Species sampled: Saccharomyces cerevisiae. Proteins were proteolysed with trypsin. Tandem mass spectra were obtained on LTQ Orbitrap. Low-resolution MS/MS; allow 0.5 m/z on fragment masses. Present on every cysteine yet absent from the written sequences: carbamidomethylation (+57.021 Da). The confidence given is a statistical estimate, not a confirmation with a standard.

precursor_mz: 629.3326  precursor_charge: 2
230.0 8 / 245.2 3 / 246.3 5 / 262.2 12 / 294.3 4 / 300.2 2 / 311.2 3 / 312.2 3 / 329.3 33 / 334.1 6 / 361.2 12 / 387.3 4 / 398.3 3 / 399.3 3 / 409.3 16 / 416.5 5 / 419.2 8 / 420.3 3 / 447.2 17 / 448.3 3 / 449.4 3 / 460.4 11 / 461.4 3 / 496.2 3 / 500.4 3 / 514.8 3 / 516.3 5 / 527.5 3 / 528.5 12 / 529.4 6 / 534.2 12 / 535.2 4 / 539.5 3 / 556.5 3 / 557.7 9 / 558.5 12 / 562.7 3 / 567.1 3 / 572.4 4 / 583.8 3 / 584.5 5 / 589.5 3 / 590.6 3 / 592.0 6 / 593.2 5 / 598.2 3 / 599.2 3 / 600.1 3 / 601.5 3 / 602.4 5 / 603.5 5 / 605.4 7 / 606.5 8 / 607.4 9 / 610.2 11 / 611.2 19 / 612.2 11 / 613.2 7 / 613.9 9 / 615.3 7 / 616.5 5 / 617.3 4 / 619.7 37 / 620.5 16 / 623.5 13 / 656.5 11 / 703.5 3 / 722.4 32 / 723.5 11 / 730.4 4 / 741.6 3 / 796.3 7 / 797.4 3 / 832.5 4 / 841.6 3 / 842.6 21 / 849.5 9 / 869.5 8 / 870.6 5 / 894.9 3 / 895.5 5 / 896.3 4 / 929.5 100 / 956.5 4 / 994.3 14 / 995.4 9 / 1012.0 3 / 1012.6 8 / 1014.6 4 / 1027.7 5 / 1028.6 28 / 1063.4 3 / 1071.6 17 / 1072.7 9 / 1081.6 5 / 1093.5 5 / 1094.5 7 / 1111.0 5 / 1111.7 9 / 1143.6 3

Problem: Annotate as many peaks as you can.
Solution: {"230.0": "b2", "311.2": "b3-H2O", "329.3": "b3", "528.5": "y4", "529.4": "y4 M+1", "602.4": "b5", "656.5": "y5", "730.4": "b6", "842.6": "y6", "929.5": "y7", "1028.6": "y8", "1143.6": "y9"}

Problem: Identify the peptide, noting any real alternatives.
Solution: NDVSWQLYVK(+6.02) - 99%

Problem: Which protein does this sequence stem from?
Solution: Glutamate synthase [NADH] (GLT1, Q12680), residues 887 to 896.

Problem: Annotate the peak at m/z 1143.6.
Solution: Identity of m/z 1143.6: y9 - the last 9 residues (DVSWQLYVK), charge 1+.

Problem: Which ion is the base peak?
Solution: The peak at m/z 929.5 is the ion y7, which here means the last 7 residues (SWQLYVK), charge 1+.

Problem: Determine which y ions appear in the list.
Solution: y4, y5, y6, y7, y8 and y9.